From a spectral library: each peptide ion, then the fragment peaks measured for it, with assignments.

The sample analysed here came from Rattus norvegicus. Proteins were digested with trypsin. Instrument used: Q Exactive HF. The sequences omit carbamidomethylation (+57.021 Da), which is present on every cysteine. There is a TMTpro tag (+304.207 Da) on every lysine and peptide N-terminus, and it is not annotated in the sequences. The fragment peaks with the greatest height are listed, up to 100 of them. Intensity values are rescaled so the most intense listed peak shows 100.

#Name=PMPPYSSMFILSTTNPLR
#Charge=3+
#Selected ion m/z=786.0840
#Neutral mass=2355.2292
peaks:
533.308;100 b2,
788.426;62 y7,
901.510;57 y8,
1046.530;46 b7-18,
890.476;31 b5,
630.360;29 b3,
120.081;28 imm(F),
1014.594;28 y9,
1161.663;27 y10,
1064.541;20 b7,
727.413;19 b4,
701.394;19 y6,
1028.519;19,
1195.580;16 b8,
959.498;14 b6-18,
496.219;12,
600.346;11 y5,
175.119;11 y1,
977.507;11 b6,
862.481;11 a5,
385.256;10 y3,
368.229;10 y3-17,
1342.649;9 b9,
427.198;9,
499.299;8 y4,
1177.570;8 b8-18,
505.312;7 a2,
514.230;7,
451.320;7,
305.214;6 cleaved tag,
727.307;6,
233.165;5 int(FI-28),
883.496;5 y8-18,
358.176;5 int(PPY),
1256.638;5,
330.181;5,
752.405;4,
136.076;4 imm(Y),
873.420;4,
972.489;4,
482.272;4 y4-17,
744.377;4,
1292.704;4 y11,
348.257;4,
1466.769;3 y13,
1379.734;3 y12,
810.349;3,
445.208;3 int(PPYS),
532.305;3,
298.140;3,
227.103;3,
261.160;3 int(FI),
459.246;3,
1167.584;2 a8,
110.071;2,
323.225;2,
865.489;2,
857.482;2,
770.415;2 y7-18,
996.584;2 y9-18,
881.380;2,
183.149;2 int(PL-28),
230.170;2,
1666.853;2,
211.144;2 int(PL),
1414.729;2,
645.270;2,
279.117;2 int(MF),
1143.650;2 y10-18,
782.355;2,
251.121;2 int(MF-28),
418.298;2,
201.123;2 int(LS),
771.403;2 y7-17,
683.384;2 y6-18,
663.316;2,
1369.724;2,
385.157;2,
399.166;2,
715.504;2,
1314.650;2 a9,
157.061;2,
388.288;2,
404.283;1,
1085.575;1,
659.441;1,
199.108;1,
452.249;1,
1629.831;1 y14,
586.371;1,
199.180;1,
233.180;1,
330.145;1,
158.092;1 y1-17,
949.514;1 a6,
939.472;1,
1036.542;1 a7,
923.430;1,
475.320;1,
155.081;1
Reliability: 0.99

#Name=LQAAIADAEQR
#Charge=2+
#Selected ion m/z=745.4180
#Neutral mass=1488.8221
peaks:
1334.707;100,
1489.829;69 precursor,
503.257;25 y4,
1332.701;17,
1316.683;14,
303.177;12 y2,
688.431;11 b4,
1072.538;10 y10,
418.298;9 b1,
987.580;8 b7,
110.071;7,
1260.666;7,
175.119;7 y1,
944.478;6 y9,
230.170;6,
801.515;6 b5,
451.320;6,
305.214;6 cleaved tag,
323.225;6,
1362.702;5,
617.394;5 b3,
546.357;5 b2,
138.055;5,
390.303;4 a1,
873.442;4 y8,
120.081;4,
1185.623;3,
802.405;3 y7,
1187.659;3 b9,
1329.702;3,
286.151;3 y2-17,
689.322;2 y6,
872.552;2 b6,
1055.511;2 y10-17,
1058.616;2 b8,
233.180;2,
618.284;2 y5,
548.373;2,
1472.805;2,
348.257;2,
989.573;2,
440.283;1,
158.092;1 y1-17,
1148.678;1,
136.076;1,
522.357;1,
1047.630;1,
1242.643;1,
564.403;1,
681.426;1,
892.519;1,
204.087;1,
711.472;1,
226.118;1,
115.086;1,
1054.526;1 y10-18,
601.257;1 y5-17
Reliability: 0.99

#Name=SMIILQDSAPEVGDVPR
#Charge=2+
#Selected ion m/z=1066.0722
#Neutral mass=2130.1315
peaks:
2131.139;100 precursor,
1971.003;36,
1026.521;35 y10,
1975.016;26,
371.240;25 y3,
636.371;25 b3,
749.455;22 b4,
1382.691;21 y13,
1495.776;17 y14,
523.287;14 b2,
868.452;13 y8,
862.538;12 b5,
1269.607;11 y12,
392.246;10 b1,
1105.626;9 b7,
1141.549;9 y11,
642.357;8 y6,
272.172;7 y2,
2114.123;7,
1263.694;7 b9,
1608.859;7 y15,
1739.898;6 y16,
608.376;5 a3,
255.145;5 y2-17,
939.489;5 y9,
990.596;5 b6,
1952.981;4,
175.119;4 y1,
1192.655;4 b8,
1245.685;4 b9-18,
138.055;4,
305.214;4 cleaved tag,
1252.584;4 y12-17,
230.170;4,
498.220;3 int(PEVGD),
543.288;3 y5,
204.087;3,
233.180;3,
1827.936;3,
1760.905;3 b14,
1899.966;2,
495.292;2 a2,
1999.999;2,
348.256;2,
797.359;2,
1958.000;2,
404.282;2,
721.459;2 a4,
505.275;2 b2-18,
227.103;2 int(PE),
597.289;2 int(PEVGDV),
1902.977;2,
326.171;2 int(PEV),
1603.780;1,
1489.786;1 b11,
1174.646;1 b8-18,
1124.526;1 y11-17,
168.065;1,
451.319;1,
364.251;1 a1,
1588.858;1 b12,
323.225;1,
186.076;1,
879.561;1,
232.177;1,
2004.009;1,
486.267;1 y4,
851.423;1 y8-17
Reliability: 0.99

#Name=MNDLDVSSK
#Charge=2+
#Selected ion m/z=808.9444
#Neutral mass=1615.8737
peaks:
1616.877;100 precursor,
1455.739;70,
1459.752;70,
893.436;52 b5,
665.325;30 b3,
451.320;24 y1,
625.384;21 y3,
1455.600;21,
724.452;19 y4,
110.071;19,
305.214;18 cleaved tag,
1982.997;18,
1459.612;17,
323.225;17,
230.170;17,
538.352;15 y2,
952.563;14 y6,
839.478;13 y5,
233.180;13,
436.255;12 b1,
1441.730;12,
1181.633;11 y8,
1079.534;10 b7,
1438.719;9,
2020.109;9,
778.409;8 b4,
138.055;8,
232.177;8,
388.288;7,
1312.668;6,
620.321;6,
120.081;5,
1384.706;5,
864.463;5,
755.280;5,
1487.681;5,
175.119;5,
550.297;5 b2,
408.260;5 a1,
1387.714;5,
1008.528;5,
1442.587;4,
1067.589;4 y7,
799.939;4 precursor-18^2,
1166.568;4 b8,
800.431;4 precursor-17^2,
179.170;4,
964.510;4,
172.072;3,
1518.791;3,
1148.555;3 b8-18,
993.501;3,
1061.519;3 b7-18,
348.256;3,
1183.580;3,
1438.576;3,
1183.489;3,
1560.823;3,
651.435;3,
204.086;3,
606.375;3,
767.389;3,
736.332;2,
859.477;2,
412.143;2,
239.114;2,
730.361;2,
136.075;2,
800.358;2,
505.295;2,
434.256;2,
175.156;2,
168.066;2,
1437.739;2,
439.218;2,
425.222;2,
1146.594;2,
1425.717;2,
1226.585;2,
150.143;2,
924.463;2,
862.465;2,
440.282;2,
186.076;2,
423.224;2,
977.547;2,
735.419;2,
178.166;2,
174.153;2,
861.461;2,
750.411;2 a4,
579.379;2,
735.836;2,
1361.667;2,
209.140;2,
1223.566;2,
458.187;1 int(NDLD),
1138.573;1 a8,
1369.695;1,
248.194;1
Reliability: 0.99

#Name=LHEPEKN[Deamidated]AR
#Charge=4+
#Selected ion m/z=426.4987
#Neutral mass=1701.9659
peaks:
110.071;100 imm(H),
418.298;85 b1,
1019.580;55 y6,
555.357;43 b2,
246.156;37 y2,
859.444;29,
527.362;20 a2,
863.456;18,
390.303;17 a1,
774.431;14 int(PEKN[Deamidated]),
305.214;12 cleaved tag,
684.400;12 b3,
1148.623;9 y7,
862.453;9,
858.444;8,
793.485;7 y4,
922.527;7 y5,
175.119;7 y1,
988.487;5,
1285.681;5 y8,
991.498;5,
841.417;5,
656.405;5 a3,
417.295;4,
1130.612;4 y7-18,
889.444;4,
267.109;4 int(HE),
511.367;3,
388.288;3,
239.114;3 int(HE-28),
970.472;3,
846.431;2,
548.336;2 int(KN[Deamidated]),
633.350;2,
158.092;2 y1-17,
249.098;2 int(HE-18),
361.183;2 y3,
199.108;2 int(EP-28),
974.484;2,
677.379;2 int(EKN[Deamidated]),
1125.543;2,
762.393;2,
1249.661;2,
1128.557;2,
1438.813;2,
227.103;2 int(EP),
229.129;2 y2-17,
230.171;2,
1684.961;2,
304.230;1,
1002.555;1 y6-17,
904.517;1 y5-18,
903.475;1,
209.092;1 int(EP-18),
637.361;1,
845.432;1,
1524.817;1,
790.418;1,
987.485;1,
766.406;1,
787.408;1,
114.066;1,
112.087;1 imm(R-17),
277.680;1,
973.485;1,
781.452;1 b4,
116.071;1,
181.097;1 y3^2,
330.206;1
Reliability: 0.99